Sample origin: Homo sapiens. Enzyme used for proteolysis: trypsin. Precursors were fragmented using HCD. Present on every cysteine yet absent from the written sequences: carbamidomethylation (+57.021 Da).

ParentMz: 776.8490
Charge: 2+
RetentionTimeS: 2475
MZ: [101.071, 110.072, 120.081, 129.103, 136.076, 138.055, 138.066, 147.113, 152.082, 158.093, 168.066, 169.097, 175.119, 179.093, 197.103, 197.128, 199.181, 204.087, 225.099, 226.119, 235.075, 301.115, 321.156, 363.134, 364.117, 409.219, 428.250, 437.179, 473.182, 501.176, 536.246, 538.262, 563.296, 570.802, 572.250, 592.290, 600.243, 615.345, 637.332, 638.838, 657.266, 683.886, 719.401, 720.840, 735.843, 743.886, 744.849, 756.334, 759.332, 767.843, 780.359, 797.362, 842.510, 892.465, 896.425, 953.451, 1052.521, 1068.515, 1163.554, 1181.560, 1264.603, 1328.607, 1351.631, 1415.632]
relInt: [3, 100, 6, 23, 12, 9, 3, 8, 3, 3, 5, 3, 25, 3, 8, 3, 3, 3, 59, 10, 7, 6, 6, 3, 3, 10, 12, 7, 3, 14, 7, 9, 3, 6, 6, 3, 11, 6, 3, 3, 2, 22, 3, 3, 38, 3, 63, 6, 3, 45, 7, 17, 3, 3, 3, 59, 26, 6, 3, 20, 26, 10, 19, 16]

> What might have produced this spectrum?
  HSM(ox)EVGVCVEAYR 0.99

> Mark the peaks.
110.072: immonium H | 136.076: immonium Y | 158.093: y1-17 | 175.119: y1 | 197.103: a2 | 225.099: b2 | 235.075: SM(ox) internal | 321.156: y2-17 | 364.117: SM(ox)E internal | 409.219: y3 | 437.179: b4-64 | 473.182: a4 | 501.176: b4 | 536.246: b5-64 | 538.262: y4 | 572.250: a5 | 600.243: b5 | 637.332: y5 | 657.266: b6 | 744.849: p-64(2+) | 756.334: b7 | 767.843: p-18(2+) | 797.362: y6 | 896.425: y7 | 953.451: y8 | 1052.521: y9 | 1163.554: y10-18 | 1181.560: y10 | 1264.603: y11-64 | 1328.607: y11 | 1351.631: y12-64 | 1415.632: y12

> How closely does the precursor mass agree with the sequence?
Theoretical m/z = 776.8478, thus error = +1.6 ppm.

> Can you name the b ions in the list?
b2, b4, b5, b6 and b7.

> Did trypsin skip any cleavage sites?
No missed cleavages.